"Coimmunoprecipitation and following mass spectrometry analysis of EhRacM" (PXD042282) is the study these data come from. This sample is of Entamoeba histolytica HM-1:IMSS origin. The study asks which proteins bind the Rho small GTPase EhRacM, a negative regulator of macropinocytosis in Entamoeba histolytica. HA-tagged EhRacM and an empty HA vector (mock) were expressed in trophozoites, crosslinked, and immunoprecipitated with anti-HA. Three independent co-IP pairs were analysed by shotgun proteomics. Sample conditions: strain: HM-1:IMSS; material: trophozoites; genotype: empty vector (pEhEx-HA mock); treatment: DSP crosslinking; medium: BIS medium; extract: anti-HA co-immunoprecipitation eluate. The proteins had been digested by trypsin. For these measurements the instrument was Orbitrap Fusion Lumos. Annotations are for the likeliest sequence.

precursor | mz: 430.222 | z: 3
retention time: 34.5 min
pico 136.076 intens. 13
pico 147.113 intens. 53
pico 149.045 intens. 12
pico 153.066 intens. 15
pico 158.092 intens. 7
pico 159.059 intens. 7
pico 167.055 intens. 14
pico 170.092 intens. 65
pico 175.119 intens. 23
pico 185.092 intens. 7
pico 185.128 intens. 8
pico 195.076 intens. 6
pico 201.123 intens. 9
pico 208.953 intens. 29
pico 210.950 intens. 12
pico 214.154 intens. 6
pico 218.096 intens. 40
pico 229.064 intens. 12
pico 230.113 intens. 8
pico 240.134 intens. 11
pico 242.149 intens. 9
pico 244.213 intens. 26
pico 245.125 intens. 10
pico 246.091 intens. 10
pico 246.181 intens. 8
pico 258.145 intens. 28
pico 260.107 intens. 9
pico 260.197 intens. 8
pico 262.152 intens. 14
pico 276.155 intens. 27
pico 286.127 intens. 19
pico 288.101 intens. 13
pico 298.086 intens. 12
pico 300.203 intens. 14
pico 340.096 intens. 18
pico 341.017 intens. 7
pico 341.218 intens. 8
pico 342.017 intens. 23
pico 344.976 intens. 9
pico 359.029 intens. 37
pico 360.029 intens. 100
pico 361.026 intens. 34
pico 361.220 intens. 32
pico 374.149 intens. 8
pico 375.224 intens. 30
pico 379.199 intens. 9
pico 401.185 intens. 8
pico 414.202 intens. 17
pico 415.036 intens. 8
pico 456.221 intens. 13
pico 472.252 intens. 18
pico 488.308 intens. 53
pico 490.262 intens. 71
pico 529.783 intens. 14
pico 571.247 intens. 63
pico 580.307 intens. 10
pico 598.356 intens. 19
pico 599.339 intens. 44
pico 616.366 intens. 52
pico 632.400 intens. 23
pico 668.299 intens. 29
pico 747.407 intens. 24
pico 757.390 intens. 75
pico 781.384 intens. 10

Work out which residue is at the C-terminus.
Arginine [R].

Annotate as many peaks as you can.
175.119,y1+
262.152,y2+
361.220,y3+
490.262,y4+
529.783,y9++
580.307,y10++
158.092,y1-NH3+
245.125,y2-NH3+
472.252,y4-H2O+
456.221,b4-H2O+
571.247,b5-H2O+
286.127,b5-H2O++
668.299,b6-H2O+
781.384,b7-H2O+

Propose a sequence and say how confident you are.
1. ETSRDPLEVSR 99%

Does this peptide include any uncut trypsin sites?
Total missed: 1 (after R4).